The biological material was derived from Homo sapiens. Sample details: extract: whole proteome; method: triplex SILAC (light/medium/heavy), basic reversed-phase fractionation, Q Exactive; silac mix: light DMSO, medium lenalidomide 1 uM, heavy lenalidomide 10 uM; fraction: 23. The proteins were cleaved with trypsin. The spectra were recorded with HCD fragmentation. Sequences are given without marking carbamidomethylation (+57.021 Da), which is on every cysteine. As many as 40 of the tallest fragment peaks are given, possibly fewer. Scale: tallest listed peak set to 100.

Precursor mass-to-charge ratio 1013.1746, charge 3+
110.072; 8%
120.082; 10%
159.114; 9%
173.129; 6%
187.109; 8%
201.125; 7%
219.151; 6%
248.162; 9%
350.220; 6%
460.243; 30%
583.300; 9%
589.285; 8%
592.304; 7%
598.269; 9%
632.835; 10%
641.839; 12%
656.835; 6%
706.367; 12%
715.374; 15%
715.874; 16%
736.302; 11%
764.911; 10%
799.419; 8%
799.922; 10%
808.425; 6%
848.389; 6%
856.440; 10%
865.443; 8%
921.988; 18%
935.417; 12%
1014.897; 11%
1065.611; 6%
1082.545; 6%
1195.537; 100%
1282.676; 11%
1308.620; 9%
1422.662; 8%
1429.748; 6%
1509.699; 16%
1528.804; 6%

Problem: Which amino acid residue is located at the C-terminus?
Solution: It is lysine (K).

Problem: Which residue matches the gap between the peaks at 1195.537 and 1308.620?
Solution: The observed gap, 113.083, agrees with the residue mass of leucine or isoleucine (L/I), 113.084.

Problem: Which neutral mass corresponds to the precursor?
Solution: By the relation M = (m/z − 1.00728) × 3, M is 3036.502 Da.

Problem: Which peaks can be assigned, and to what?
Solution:
248.16	y2 +TK
460.24	y4 +PD
589.29	y5 +E
848.39	y7 +MQ
935.42	y8 +S
1195.54	y10 +PY
598.27	y10^2
1308.62	y11 +L
1422.66	y12 +N
1509.70	y13 +S
350.22	b3 +VLH
1082.55	b10
592.30	b11^2 +T
1282.68	b12 +V
641.84	b12^2
1429.75	b13 +F
715.37	b13^2
1528.80	b14 +V
764.91	b14^2
808.43	b15^2 +S
865.44	b16^2 +N
921.99	b17^2 +L
583.30	b11-18^2
632.84	b12-18^2
706.37	b13-18^2
799.42	b15-18^2
856.44	b16-18^2
159.11	internal VS-28
173.13	internal SI-28
187.11	internal VS
201.13	internal SI
736.30	internal PYSMQE
110.07	H immonium
120.08	F immonium
715.87	b13^2+i
799.92	b15-18^2+i

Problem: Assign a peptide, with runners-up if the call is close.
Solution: VLHDSSKDSITVFVSNLPYSMQEPDTK - near certain, 99%

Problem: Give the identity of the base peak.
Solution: m/z 1195.537 is identified as y10, representing the last 10 residues (PYSMQEPDTK), charge 1+.

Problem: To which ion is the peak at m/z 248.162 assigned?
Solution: The ion y2 accounts for m/z 248.162: the last 2 residues (TK), charge 1+.

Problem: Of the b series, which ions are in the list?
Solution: b3, b10, b11, b12, b13, b14, b15, b16 and b17.